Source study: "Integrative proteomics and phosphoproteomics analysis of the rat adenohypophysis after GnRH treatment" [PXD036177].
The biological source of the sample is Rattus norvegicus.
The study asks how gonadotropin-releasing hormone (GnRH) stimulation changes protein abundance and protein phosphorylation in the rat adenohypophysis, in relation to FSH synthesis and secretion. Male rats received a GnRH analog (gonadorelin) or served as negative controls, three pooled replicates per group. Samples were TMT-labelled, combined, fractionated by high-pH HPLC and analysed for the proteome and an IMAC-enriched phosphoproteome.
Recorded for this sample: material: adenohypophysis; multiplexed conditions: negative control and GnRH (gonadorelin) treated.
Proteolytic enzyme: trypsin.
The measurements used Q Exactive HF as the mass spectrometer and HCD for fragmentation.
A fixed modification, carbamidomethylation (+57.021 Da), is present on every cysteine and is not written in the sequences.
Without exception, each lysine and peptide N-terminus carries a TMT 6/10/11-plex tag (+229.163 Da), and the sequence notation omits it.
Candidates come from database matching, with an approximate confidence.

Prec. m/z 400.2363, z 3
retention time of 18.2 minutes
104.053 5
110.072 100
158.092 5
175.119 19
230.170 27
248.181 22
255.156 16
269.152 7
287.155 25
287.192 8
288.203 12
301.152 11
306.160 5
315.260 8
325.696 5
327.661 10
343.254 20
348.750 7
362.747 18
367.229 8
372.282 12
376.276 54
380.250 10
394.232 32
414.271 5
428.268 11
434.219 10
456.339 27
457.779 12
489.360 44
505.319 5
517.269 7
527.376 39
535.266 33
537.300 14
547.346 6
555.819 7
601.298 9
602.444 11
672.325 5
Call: IIAHTQMR
Estimated probability: 99%
Mods: only the fixed ones; Formula: C49[13C]4H92N15[15N]O13S; Precursor mass error: +1.3 ppm; Organism: Rattus norvegicus; Measured neutral mass: 1197.687 Da; Order not shown by the fragments: none
Fragment ions: {"imm M": 104.053, "imm H": 110.072, "y1-NH3+": 158.092, "y1+": 175.119, "cleaved tag": 230.170, "y2+": 306.160, "a1+": 315.260, "y5-H2O++": 327.661, "b1+": 343.254, "parent-H2O+++": 394.232, "y3+": 434.219, "b2+": 456.339, "b3+": 527.376, "y4+": 535.266, "y5+": 672.325}